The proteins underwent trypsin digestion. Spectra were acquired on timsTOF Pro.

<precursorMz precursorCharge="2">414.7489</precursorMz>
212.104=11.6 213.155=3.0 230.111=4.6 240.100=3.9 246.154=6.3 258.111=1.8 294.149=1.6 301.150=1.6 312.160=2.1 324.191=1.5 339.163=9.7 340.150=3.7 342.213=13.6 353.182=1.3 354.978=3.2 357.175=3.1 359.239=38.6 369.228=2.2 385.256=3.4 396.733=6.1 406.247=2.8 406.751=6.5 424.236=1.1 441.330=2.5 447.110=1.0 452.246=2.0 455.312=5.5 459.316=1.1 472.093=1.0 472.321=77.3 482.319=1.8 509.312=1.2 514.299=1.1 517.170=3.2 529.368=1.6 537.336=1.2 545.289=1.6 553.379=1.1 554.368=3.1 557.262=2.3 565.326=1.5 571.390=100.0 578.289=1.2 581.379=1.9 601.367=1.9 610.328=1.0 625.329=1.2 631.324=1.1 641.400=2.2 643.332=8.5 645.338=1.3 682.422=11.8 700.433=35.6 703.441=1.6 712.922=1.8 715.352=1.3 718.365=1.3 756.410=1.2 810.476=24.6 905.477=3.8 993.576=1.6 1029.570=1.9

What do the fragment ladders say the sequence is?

Precursor at m/z 414.7489 and 2+, hence neutral mass 827.483 Da.

y-ion series, C-terminus onward, starting at 19.018 (water plus a proton):
y2 246.154: +227.136 = a gap that fits A + R, or L/I + N, or Q + V (order open)
y3 359.239: +113.085 = L/I
y4 472.321: +113.082 = L/I
y5 571.390: +99.069 = V
y6 700.433: +129.043 = E
MH+ - last y ion: 128.06 = Q

Reading, N- to C-terminus: QEVLL[227.136] (unresolved stretches are given as masses). I and L are not distinguished.

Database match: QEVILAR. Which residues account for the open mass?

The gap of 227.136 is AR, calculated 227.138.
The peptide's calculated mass is 827.487 Da.

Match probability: 0.99
Interpreted peaks: 230.111 -> a2+ | 240.100 -> b2-H2O+ | 246.154 -> y2+ | 339.163 -> b3-H2O+ | 340.150 -> b3-NH3+ | 342.213 -> y3-NH3+ | 357.175 -> b3+ | 359.239 -> y3+ | 452.246 -> b4-H2O+ | 472.321 -> y4+ | 554.368 -> y5-NH3+ | 565.326 -> b5-H2O+ | 571.390 -> y5+ | 682.422 -> y6-H2O+ | 700.433 -> y6+